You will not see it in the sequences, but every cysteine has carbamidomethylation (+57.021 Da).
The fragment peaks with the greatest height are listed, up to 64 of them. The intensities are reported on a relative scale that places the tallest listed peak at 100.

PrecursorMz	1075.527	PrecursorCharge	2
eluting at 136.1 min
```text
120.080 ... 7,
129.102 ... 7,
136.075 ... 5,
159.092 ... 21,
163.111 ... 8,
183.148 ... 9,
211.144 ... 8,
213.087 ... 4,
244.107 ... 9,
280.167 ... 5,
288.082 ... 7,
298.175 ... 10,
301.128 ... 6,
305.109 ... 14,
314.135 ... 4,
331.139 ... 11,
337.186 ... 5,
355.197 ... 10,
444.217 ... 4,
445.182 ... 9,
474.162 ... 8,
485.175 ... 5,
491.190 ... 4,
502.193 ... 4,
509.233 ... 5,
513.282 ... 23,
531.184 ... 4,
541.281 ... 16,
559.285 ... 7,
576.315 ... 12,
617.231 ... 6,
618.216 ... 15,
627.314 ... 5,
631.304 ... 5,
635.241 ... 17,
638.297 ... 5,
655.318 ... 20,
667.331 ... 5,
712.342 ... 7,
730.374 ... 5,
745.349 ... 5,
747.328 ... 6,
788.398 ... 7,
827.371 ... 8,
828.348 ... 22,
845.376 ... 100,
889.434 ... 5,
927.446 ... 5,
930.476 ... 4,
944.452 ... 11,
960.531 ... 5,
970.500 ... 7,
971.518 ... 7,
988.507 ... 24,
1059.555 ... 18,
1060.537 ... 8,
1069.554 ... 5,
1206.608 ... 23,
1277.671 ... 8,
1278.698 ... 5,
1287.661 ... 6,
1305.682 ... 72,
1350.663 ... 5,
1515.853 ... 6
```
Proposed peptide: KIGYNPDTVAFVPISGWNGD, 99%
Modified residues: none
Backbone bonds with an ion: 10 of 19
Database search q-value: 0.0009
Residues the ladder does not order: K1-N5, P6-D7, P13-I14, S15-G16, N18-D20
Assignments: 305.11 = y3, 491.19 = y4, 635.24 = y6, 845.38 = y8, 944.45 = y9, 576.32 = b5, 788.40 = b7, 889.43 = b8, 988.51 = b9, 1059.56 = b10, 1206.61 = b11, 1305.68 = b12, 288.08 = y3-NH3, 474.16 = y4-NH3, 531.18 = y5-NH3, 617.23 = y6-H2O, 618.22 = y6-NH3, 827.37 = y8-H2O, 828.35 = y8-NH3, 559.29 = b5-NH3, 970.50 = b9-H2O, 1287.66 = b12-H2O, 183.15 = int PI-CO, 211.14 = int PI, 213.09 = int PD, 244.11 = int GW, 280.17 = int PIS-H2O, 298.18 = int PIS, 301.13 = int WN, 314.14 = int PDT, 331.14 = int SGW, 355.20 = int PISG, 445.18 = int SGWN, 631.30 = int PDTVAF, 655.32 = int PISGWN, 120.08 = Imm-F, 136.08 = Imm-Y, 159.09 = Imm-W

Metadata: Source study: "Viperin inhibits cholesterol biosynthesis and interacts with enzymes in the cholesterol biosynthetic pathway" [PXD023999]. Organism: Homo sapiens. Sample details: strain: HEK293T; material: cells; genotype: 3x-FLAG empty vector; treatment: anti-FLAG pull-down; extract: anti-FLAG immunoprecipitation. Digestion was done with trypsin. Setup: Orbitrap Fusion, HCD.